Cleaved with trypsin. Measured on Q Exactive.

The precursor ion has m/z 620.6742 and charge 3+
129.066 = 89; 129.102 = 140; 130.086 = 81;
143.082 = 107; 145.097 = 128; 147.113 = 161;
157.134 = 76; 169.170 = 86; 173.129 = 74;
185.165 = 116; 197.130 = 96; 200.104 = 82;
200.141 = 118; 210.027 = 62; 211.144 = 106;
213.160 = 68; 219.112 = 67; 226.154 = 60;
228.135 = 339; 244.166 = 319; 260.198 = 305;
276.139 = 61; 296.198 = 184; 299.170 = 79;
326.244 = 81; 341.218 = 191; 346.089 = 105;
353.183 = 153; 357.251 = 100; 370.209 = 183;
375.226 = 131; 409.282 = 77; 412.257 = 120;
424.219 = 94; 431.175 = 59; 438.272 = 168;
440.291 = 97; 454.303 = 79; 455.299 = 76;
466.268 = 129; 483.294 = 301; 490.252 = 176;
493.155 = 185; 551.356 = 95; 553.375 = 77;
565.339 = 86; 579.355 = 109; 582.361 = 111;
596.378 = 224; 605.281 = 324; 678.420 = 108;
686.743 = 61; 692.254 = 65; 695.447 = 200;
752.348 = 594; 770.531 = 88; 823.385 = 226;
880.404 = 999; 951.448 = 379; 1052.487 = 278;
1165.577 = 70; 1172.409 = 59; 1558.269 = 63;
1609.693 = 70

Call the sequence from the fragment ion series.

Neutral precursor mass: 1859.001 Da, from m/z 620.6742 at charge 3+.

y-ion series, C-terminus onward, starting at 19.018 (water plus a proton):
y1 147.113: +128.095 = K
y2 260.198: +113.085 = L/I
y3 375.226: +115.028 = D
y4 490.252: +115.026 = D
y5 605.281: +115.029 = D
y6 752.348: +147.067 = F
y7 823.385: +71.037 = A
y8 880.404: +57.019 = G
y9 951.448: +71.044 = A
y10 1052.487: +101.039 = T
y11 1165.577: +113.090 = L/I
Step from the final y ion to the whole peptide (MH+): 694.43 = unidentified residues

b series, reading in from the N-terminus, initial value a proton (1.007):
b2 143.082: +142.075 = possibly A + A
b4 370.209: +227.127 = a gap that fits A + R, or L/I + N, or Q + V (order open)
b5 483.294: +113.085 = L/I
b6 596.378: +113.084 = L/I
b7 695.447: +99.069 = V

Result: [142.075][227.127]LLVLTAGAFDDDLK, incomplete where a mass is shown. Any L could be I.

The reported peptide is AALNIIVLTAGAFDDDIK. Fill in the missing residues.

AA accounts for the 142.075 gap (calc. 142.074).
LN accounts for the 227.127 gap (calc. 227.127).
Total: 1859.004 Da calculated, 1859.001 Da from the precursor.

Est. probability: 99%
Peak assignments: 147.11 y1; 260.20 y2; 375.23 y3; 490.25 y4; 605.28 y5; 752.35 y6; 823.39 y7; 880.40 y8; 951.45 y9; 1052.49 y10; 1165.58 y11; 143.08 b2; 370.21 b4; 483.29 b5; 596.38 b6; 695.45 b7; 129.10 y1-H2O; 130.09 y1-NH3; 353.18 b4-NH3; 466.27 b5-NH3; 579.36 b6-NH3; 678.42 b7-NH3; 455.30 a5; 129.07 internal-AG; 185.17 internal-IV-CO; 200.10 internal-AGA; 200.14 internal-LN-CO; 213.16 internal-IV; 219.11 internal-AF; 228.14 internal-LN; 299.17 internal-ALN; 326.24 internal-IIV; 341.22 internal-LNI; 346.09 internal-DDD; 412.26 internal-ALNI; 440.29 internal-NIIV; 454.30 internal-LNII; 493.16 internal-FDDD